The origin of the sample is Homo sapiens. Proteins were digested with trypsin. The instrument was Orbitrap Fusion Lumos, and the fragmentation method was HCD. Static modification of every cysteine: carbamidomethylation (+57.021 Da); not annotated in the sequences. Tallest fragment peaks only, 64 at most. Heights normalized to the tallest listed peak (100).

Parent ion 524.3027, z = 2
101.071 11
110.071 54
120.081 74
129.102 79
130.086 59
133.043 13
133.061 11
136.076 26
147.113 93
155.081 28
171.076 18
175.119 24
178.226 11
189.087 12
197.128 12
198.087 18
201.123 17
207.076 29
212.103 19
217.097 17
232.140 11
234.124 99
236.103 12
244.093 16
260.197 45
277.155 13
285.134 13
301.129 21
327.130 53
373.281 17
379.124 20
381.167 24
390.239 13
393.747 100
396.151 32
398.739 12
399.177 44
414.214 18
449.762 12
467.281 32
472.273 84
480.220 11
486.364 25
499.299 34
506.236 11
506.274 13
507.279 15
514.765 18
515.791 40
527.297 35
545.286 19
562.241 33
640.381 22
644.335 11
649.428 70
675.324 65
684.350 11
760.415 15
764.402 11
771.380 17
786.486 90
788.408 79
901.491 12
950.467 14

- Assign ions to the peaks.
  147.113 y1 | 260.197 y2 | 373.281 y3 | 486.364 y4 | 649.428 y5 | 786.486 y6 | 393.747 y6^2 | 467.281 y7^2 | 399.177 b3 | 562.241 b4 | 675.324 b5 | 788.408 b6 | 901.491 b7 | 129.102 y1-18 | 130.086 y1-17 | 381.167 b3-18 | 771.380 b6-17 | 234.124 a2 | 760.415 a6 | 515.791 p-17^2 | 277.155 internal YL | 285.134 internal FH | 301.129 internal HY | 390.239 internal YLL | 414.214 internal HYL | 527.297 internal HYLL | 110.071 immonium H | 120.081 immonium F | 136.076 immonium Y

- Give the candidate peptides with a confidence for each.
  NFHYLLIK (99%)

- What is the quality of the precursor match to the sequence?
  Since the calculated m/z is 524.3029, the error works out to -0.4 ppm.

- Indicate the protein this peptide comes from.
  C-C motif chemokine 19 (CCL19, Q99731), residues 45 to 52.